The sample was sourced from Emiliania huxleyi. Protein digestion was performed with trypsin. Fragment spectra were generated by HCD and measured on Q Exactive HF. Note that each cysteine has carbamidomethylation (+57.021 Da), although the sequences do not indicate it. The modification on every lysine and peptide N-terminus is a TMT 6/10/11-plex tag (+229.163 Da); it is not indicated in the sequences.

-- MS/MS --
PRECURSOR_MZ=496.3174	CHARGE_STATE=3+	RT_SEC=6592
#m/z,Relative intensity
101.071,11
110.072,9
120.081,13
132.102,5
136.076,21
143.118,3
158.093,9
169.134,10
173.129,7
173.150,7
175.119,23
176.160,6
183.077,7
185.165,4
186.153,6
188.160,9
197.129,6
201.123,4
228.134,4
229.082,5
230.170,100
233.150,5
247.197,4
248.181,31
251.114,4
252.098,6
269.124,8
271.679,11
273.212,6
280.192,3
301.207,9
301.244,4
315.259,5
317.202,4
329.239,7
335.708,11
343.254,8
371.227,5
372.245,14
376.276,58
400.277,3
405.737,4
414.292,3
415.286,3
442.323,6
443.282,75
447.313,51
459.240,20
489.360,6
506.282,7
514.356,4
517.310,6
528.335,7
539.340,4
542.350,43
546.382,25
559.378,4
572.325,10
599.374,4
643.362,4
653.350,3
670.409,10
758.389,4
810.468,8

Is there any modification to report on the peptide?
No, nothing to report.

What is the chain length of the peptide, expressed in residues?
11 residues in total.

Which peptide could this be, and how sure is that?
AAAVQASLVAK
Confidence in the match: high, 99%
Competing matches: none

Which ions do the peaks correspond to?
101.071 → imm. Q
230.170 → whole tag
273.212 → a1
301.207 → b1
371.227 → ASLV internal
372.245 → b2
376.276 → y1
415.286 → a3
443.282 → b3
447.313 → y2
514.356 → a4
542.350 → b4
546.382 → y3
670.409 → b5
810.468 → b7-18